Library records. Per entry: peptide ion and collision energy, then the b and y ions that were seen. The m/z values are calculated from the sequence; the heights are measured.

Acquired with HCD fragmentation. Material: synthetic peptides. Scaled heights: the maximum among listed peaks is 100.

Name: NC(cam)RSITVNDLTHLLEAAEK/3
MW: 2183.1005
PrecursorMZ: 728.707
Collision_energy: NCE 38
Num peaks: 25
147.113 100 y1
216.095 5 b3^2
276.155 24 y2
347.193 11 y3
416.211 7 b7^2
418.230 37 y4
431.182 6 b3
455.753 18 y8^2
506.277 7 y9^2
530.746 20 b9^2
547.272 23 y5
631.298 27 b5
660.356 50 y6
706.341 45 b12^2
732.346 38 b6
762.883 28 b13^2
773.440 42 y7
831.414 29 b7
883.946 7 b15^2
910.499 26 y8
919.465 8 b16^2
1011.547 7 y9
1060.484 89 b9
1173.568 20 b10
1274.616 40 b11

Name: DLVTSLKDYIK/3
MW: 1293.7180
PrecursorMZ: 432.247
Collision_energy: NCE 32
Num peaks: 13
147.113 66 y1
229.118 45 b2
260.197 14 y2
390.237 7 y6^2
423.260 21 y3
433.753 48 y7^2
484.277 100 y8^2
533.811 52 y9^2
538.287 24 y4
666.382 34 y5
779.466 24 y6
866.498 62 y7
967.546 28 y8

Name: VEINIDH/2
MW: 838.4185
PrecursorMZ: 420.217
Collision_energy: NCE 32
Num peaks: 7
156.077 100 y1
229.118 24 b2
271.104 32 y2
384.188 10 y3
498.231 10 y4
611.315 11 y5
740.357 4 y6

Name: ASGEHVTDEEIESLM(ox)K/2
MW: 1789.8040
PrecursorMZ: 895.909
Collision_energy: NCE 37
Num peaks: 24
147.113 22 y1
159.076 4 b2
216.098 5 b3
294.148 64 y2
345.140 3 b4
407.232 12 y3
463.696 5 b9^2
482.199 100 b5
494.264 20 y4
528.217 13 b10^2
581.268 67 b6
584.759 3 b11^2
623.307 8 y5
682.315 18 b7
736.391 5 y6
797.342 25 b8
865.434 3 y7
926.385 28 b9
1055.428 87 b10
1168.512 22 b11
1210.551 11 y10
1297.554 12 b12
1384.586 10 b13
1446.678 3 y12

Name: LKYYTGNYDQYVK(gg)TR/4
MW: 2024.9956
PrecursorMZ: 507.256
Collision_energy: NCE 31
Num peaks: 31
175.119 10 y1
242.186 10 b2
259.656 4 y3^2
276.167 33 y2
309.190 10 y4^2
335.184 3 b5^2
363.695 2 b6^2
390.722 5 y5^2
405.250 6 b3
420.716 1 b7^2
454.751 3 y6^2
502.248 1 b8^2
512.265 5 y7^2
518.305 100 y3
559.761 6 b9^2
568.313 6 b4
593.796 7 y8^2
617.373 63 y4
623.791 2 b10^2
638.311 1 y14^3
650.818 2 y9^2
726.382 5 b6
729.852 1 y11^2
780.436 37 y5
840.425 6 b7
908.495 9 y6
1003.488 1 b8
1023.522 10 y7
1118.515 3 b9
1186.585 1 y8
1246.574 2 b10

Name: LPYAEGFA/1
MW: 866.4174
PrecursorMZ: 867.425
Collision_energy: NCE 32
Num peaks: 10
211.144 100 b2
237.123 17 y2
294.145 14 y3
374.207 89 b3
445.245 92 b4
494.225 14 y5
574.287 70 b5
631.309 25 b6
754.341 62 y7
778.377 20 b7

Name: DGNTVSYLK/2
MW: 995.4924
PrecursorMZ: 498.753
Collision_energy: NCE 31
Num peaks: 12
147.113 38 y1
173.056 26 b2
260.197 26 y2
287.099 15 b3
388.146 11 b4
423.260 17 y3
487.215 1 b5
510.292 100 y4
609.361 52 y5
710.408 54 y6
824.451 19 y7
881.473 2 y8

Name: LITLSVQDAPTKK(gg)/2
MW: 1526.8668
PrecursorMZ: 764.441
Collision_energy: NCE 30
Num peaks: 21
227.175 48 b2
261.156 22 y1
328.223 52 b3
389.251 20 y2
441.307 6 b4
451.241 5 y7^2
490.298 6 y3
528.339 7 b5
544.291 2 y9^2
587.351 100 y4
600.833 5 y10^2
627.408 3 b6
651.357 12 y11^2
658.388 55 y5
773.415 46 y6
870.493 2 b8
901.474 53 y7
1000.542 44 y8
1087.574 86 y9
1200.658 21 y10
1301.706 41 y11

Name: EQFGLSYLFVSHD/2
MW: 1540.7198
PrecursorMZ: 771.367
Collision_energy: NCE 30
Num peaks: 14
258.108 67 b2
271.104 44 y2
358.136 72 y3
359.182 9 y6^2
457.204 44 y4
462.198 8 b4
575.282 5 b5
604.273 62 y5
717.357 37 y6
880.420 39 y7
967.452 100 y8
1080.536 17 y9
1137.557 56 y10
1284.626 52 y11

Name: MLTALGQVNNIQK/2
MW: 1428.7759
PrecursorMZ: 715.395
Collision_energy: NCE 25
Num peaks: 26
147.113 7 y1
245.132 20 b2
275.171 9 y2
346.180 15 b3
388.255 4 y3
417.217 24 b4
502.298 15 y4
507.291 7 y9^2
530.301 15 b5
542.809 3 y10^2
587.322 3 b6
593.333 18 y11^2
616.341 17 y5
649.875 3 y12^2
715.410 34 y6
814.449 4 b8
843.468 14 y7
900.490 100 y8
928.492 1 b9
1013.574 32 y9
1042.535 2 b10
1084.611 19 y10
1155.619 4 b11
1185.659 24 y11
1283.678 2 b12
1298.743 1 y12

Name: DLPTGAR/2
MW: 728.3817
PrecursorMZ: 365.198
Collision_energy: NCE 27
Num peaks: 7
175.119 5 y1
229.118 8 b2
246.156 6 y2
251.143 100 y5^2
303.178 17 y3
404.225 39 y4
501.278 97 y5

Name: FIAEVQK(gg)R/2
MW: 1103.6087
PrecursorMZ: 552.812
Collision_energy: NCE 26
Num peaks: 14
175.119 3 y1
261.160 28 b2
322.696 1 y4^2
332.197 9 b3
417.257 4 y2
422.735 15 y6^2
461.239 6 b4
479.277 5 y7^2
545.315 17 y3
560.308 2 b5
644.384 18 y4
773.426 21 y5
844.464 100 y6
957.548 3 y7